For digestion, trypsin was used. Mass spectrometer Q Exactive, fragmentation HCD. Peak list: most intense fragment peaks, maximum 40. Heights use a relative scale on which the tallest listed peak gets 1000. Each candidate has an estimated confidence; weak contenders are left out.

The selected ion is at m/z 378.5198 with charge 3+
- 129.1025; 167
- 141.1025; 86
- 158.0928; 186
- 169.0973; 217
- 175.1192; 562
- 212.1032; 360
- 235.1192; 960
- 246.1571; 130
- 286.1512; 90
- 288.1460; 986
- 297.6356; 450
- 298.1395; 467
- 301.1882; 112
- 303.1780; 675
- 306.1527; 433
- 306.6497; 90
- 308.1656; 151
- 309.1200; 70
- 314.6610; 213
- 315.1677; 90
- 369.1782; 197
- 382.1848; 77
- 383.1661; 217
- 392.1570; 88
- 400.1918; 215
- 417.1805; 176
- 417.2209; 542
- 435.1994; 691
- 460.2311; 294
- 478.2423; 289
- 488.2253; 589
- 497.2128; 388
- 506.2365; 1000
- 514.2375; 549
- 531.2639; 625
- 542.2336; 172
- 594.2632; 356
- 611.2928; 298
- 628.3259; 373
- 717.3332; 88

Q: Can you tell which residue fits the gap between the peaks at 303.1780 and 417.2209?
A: The difference is 114.0429, which corresponds to asparagine (N), residue mass 114.0429.

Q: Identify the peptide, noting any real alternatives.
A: HPAEAPNNGAR
Confidence: very high

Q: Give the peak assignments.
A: 141.1025: internal PA-CO, 158.0928: y1-NH3, 169.0973: internal PA, 175.1192: y1, 212.1032: internal PN, 235.1192: b2, 246.1571: y2, 286.1512: y3-NH3, 288.1460: b3-H2O, 298.1395: internal PAE, 303.1780: y3, 306.1527: b3, 314.6610: y6^2+, 369.1782: internal PAEA, 383.1661: internal PNNG, 400.1918: y4-NH3, 417.2209: y4, 435.1994: b4, 478.2423: a5, 488.2253: b5-H2O, 506.2365: b5, 514.2375: y5-NH3, 531.2639: y5, 611.2928: y6-NH3, 717.3332: b7

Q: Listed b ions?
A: b2, b3, b4, b5 and b7.

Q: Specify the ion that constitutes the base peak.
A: m/z 506.2365 is b5: the first 5 residues (HPAEA), charge 1+.

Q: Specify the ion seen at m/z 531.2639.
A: You are looking at y5 at m/z 531.2639, which corresponds to the last 5 residues (NNGAR), charge 1+.